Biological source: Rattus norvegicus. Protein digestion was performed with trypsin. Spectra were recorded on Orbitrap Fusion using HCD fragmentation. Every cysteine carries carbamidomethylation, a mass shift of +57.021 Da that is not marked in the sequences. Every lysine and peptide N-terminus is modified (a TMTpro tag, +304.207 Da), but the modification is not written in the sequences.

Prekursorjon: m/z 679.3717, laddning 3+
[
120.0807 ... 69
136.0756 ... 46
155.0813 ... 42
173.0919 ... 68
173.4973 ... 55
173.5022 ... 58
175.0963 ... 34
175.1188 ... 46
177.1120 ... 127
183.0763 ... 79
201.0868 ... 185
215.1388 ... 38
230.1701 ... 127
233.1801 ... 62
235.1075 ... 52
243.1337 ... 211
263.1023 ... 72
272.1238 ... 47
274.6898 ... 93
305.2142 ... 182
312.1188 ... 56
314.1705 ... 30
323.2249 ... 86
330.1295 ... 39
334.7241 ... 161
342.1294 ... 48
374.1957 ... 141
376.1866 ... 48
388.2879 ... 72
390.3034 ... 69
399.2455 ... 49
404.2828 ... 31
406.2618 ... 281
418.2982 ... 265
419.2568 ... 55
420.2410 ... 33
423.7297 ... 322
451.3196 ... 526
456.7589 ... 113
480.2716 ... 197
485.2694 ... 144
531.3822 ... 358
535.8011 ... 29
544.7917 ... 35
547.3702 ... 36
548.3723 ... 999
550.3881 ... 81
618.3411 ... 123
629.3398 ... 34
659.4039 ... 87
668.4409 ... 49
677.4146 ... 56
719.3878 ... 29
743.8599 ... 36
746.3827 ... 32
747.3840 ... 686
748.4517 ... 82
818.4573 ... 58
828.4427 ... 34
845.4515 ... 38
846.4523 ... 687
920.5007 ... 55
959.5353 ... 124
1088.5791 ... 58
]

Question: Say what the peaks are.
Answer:
internal EA-CO: 173.0919
internal EA-H2O: 183.0763
internal EA: 201.0868
internal LE-CO: 215.1388
internal LE: 243.1337
internal AEA: 272.1238
y2(2+): 274.6898
tag ion: 305.2142
internal EAE-H2O: 312.1188
internal LEA: 314.1705
internal EAE: 330.1295
internal PDE: 342.1294
b1: 406.2618
y1: 451.3196
y2: 548.3723
b3: 618.3411
y3-H2O: 659.4039
y3: 677.4146
a4: 719.3878
b4: 747.3840
y4: 748.4517
a5: 818.4573
b5-H2O: 828.4427
b5: 846.4523
b6: 959.5353
b7: 1088.5791

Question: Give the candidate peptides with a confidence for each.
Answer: TPDEVLEAEAEPK 99%

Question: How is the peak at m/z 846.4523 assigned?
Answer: m/z 846.4523 is assigned as b5, that is, the first 5 residues (TPDEV), charge 1+.

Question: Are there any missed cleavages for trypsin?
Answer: None present.

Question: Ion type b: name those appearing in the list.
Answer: b1, b3, b4, b5, b6 and b7.

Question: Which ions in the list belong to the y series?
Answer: y1, y2, y3 and y4.